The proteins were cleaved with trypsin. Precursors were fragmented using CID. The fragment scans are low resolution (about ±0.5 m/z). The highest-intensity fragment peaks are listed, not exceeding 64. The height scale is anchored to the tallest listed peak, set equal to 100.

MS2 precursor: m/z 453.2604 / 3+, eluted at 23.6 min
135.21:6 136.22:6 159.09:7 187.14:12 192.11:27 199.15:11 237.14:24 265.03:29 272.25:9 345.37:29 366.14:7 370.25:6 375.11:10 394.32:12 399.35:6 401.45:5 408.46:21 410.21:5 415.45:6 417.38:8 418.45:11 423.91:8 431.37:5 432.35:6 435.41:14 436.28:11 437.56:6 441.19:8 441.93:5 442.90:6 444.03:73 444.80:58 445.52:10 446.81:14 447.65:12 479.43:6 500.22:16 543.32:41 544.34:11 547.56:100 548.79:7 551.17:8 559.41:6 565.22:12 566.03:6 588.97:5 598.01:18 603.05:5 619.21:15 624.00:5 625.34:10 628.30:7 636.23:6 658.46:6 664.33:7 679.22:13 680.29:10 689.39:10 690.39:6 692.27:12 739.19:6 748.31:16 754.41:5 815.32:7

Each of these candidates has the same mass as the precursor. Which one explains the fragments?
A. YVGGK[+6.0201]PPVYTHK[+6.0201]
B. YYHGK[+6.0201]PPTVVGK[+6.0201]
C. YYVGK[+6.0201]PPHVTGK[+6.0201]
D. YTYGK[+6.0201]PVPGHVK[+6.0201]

D fits best.

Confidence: 98%
Ions assigned: y5 at 543.32; y5 2+ at 272.25; y7 2+ at 370.25; y10 2+ at 547.56; y11 2+ at 598.01; b2 at 265.03; b5 at 619.21; b7 at 815.32; b7 2+ at 408.46; a2 at 237.14; y5 iso1 at 544.34